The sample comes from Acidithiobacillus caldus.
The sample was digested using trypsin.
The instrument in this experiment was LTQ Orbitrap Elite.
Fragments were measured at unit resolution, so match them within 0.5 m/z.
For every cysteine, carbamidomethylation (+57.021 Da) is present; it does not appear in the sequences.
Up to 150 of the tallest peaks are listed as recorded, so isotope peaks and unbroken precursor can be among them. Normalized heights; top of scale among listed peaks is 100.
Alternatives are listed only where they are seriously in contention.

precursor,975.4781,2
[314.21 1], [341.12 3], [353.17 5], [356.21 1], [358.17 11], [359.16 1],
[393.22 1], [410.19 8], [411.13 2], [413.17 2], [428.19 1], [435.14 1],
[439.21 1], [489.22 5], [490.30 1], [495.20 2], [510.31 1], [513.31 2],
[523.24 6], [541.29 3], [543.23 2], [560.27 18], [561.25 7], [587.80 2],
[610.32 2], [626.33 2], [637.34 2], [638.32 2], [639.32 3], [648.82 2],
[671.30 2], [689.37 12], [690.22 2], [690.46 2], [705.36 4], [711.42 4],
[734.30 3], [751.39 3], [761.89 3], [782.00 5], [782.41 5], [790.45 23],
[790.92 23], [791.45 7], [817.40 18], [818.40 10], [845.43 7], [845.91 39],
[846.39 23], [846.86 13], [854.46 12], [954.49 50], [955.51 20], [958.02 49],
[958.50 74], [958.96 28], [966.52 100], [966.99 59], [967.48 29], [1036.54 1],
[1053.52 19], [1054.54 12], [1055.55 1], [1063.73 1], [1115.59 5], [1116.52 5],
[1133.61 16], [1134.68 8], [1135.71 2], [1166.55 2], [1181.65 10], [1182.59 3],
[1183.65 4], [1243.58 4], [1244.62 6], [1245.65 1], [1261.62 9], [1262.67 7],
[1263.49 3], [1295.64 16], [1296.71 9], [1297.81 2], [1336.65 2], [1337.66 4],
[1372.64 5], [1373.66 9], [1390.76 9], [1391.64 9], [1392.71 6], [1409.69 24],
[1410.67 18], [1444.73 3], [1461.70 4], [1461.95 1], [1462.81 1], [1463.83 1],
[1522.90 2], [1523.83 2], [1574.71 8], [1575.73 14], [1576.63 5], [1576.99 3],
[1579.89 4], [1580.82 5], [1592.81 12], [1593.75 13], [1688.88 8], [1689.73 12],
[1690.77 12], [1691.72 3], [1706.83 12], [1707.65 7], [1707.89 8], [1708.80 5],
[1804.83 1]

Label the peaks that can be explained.
358.17 is y3; 489.22 is y4; 560.27 is y5; 689.37 is y6; 817.40 is y7; 954.49 is y8; 1053.52 is y9; 1181.65 is y10; 1295.64 is y11; 1409.69 is y12; 705.36 is y12^2; 1522.90 is y13; 761.89 is y13^2; 1579.89 is y14; 790.45 is y14^2; 541.29 is b5; 1133.61 is b10; 1261.62 is b11; 1390.76 is b12; 1461.70 is b13; 1592.81 is b14; 1706.83 is b15; 341.12 is y3-NH3; 671.30 is y6-H2O; 353.17 is b3-H2O; 410.19 is b4-H2O; 523.24 is b5-H2O; 637.34 is b6-H2O; 751.39 is b7-H2O; 1115.59 is b10-H2O; 1243.58 is b11-H2O; 1244.62 is b11-NH3; 1372.64 is b12-H2O; 1373.66 is b12-NH3; 1444.73 is b13-NH3; 1574.71 is b14-H2O; 1575.73 is b14-NH3; 1688.88 is b15-H2O; 1689.73 is b15-NH3; 966.52 is p-H2O^2; 359.16 is y3 isotope; 490.30 is y4 isotope; 561.25 is y5 isotope; 690.22 is y6 isotope; 818.40 is y7 isotope; 955.51 is y8 isotope; 1054.54 is y9 isotope; 1134.68 is b10 isotope; 1182.59 is y10 isotope; 1245.65 is b11-NH3 isotope; 1262.67 is b11 isotope; 1296.71 is y11 isotope; 1410.67 is y12 isotope; 1523.83 is y13 isotope; 1576.63 is b14-NH3 isotope; 1580.82 is y14 isotope; 1593.75 is b14 isotope; 1690.77 is b15-NH3 isotope; 1707.65 is b15 isotope

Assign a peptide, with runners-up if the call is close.
1. ELQGLNNQVHQEAMNPK - confident

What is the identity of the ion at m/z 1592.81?
What appears at m/z 1592.81 is b14, namely the first 14 residues (ELQGLNNQVHQEAM), charge 1+.

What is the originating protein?
DUF4168 domain-containing protein (BAE30_04990, A0A1E7YYG3), residues 59 to 75; the same sequence is also encoded elsewhere (other genes: 1).